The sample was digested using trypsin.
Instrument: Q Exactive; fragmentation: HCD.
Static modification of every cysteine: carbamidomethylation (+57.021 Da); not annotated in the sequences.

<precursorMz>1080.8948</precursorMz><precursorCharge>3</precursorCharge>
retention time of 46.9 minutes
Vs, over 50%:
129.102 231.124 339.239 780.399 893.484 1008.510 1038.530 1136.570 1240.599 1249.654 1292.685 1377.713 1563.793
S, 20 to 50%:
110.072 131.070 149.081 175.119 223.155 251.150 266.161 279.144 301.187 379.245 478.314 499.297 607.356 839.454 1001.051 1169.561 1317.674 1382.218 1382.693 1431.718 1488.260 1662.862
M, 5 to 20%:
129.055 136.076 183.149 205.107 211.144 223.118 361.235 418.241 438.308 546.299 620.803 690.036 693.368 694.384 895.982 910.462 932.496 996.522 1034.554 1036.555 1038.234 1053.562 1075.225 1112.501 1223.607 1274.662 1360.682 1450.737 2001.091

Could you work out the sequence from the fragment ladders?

The precursor is at m/z 1080.8948, its charge is 3+, and its neutral mass is 3239.663 Da.

The y series is read from the C-terminus and starts from water plus a proton (19.018):
y1 175.119: +156.101 = R
y? 418.241: +243.122 = a gap, perhaps D + K, or R + S
y? 546.299: +128.058 = Q
y? 693.368: +147.069 = F
y? 780.399: +87.031 = S
y? 893.484: +113.085 = L/I
y? 1008.510: +115.026 = D
y? 1136.570: +128.060 = Q
y? 1249.654: +113.084 = L/I
y? 1377.713: +128.059 = Q
y? 1563.793: +186.080 = W
y? 1662.862: +99.069 = V
y? 2001.091: +338.229 = a gap of unknown composition
Remaining mass between the last y ion and MH+: 1239.58 = a gap of unknown composition

b ions read from the N-terminal end; the starting point is a proton (1.007):
b2 266.161: +265.154 = a gap, perhaps H + K
b3 379.245: +113.084 = L/I
b4 478.314: +99.069 = V
b5 607.356: +129.042 = E
b6 694.384: +87.028 = S
b? 1038.530: +344.146 = a gap of unknown composition
b? 1169.561: +131.031 = M
b? 1240.599: +71.038 = A
b? 1450.737: +210.138 = a gap, perhaps L/I + P

Across the two ladders, b 1450.737 to the complement of y 1662.862: 128.08 = K

From these steps alone: <gap 265.154>LVES<gap 344.146>MA<gap 210.138>KVWQLQDLSFQ<gap 243.122>R. L is written for L/I.

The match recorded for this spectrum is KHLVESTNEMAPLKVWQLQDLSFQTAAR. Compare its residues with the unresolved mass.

265.154 = KH (calculated 265.154)
344.146 = TNE (calculated 344.133)
210.138 = PL (calculated 210.137)
243.122 = TAA (calculated 243.122)
Whole peptide: calculated 3239.676 Da, measured 3239.663.

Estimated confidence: 99%
Ions assigned: y1 (175.119), y4 (418.241), y5 (546.299), y6 (693.368), y7 (780.399), y8 (893.484), y9 (1008.510), y10 (1136.570), y11 (1249.654), y12 (1377.713), y13 (1563.793), y14 (1662.862), y15^2 (895.982), y17 (2001.091), y17^2 (1001.051), y23^2 (1317.674), y25^2 (1431.718), y26^2 (1488.260), b2 (266.161), b3 (379.245), b4 (478.314), b5 (607.356), b6 (694.384), b9 (1038.530), b10 (1169.561), b11 (1240.599), b11^2 (620.803), b13 (1450.737), b15^2 (839.454), b16^2 (932.496), b17^2 (996.522), b22^2 (1274.662), y12-NH3 (1360.682), b3-H2O (361.235), parent-NH3^3 (1075.225), PL-CO internal (183.149), PL internal (211.144), HL-CO internal (223.155), HL internal (251.150), PLK internal (339.239), PLKV internal (438.308), imm(H) (110.072)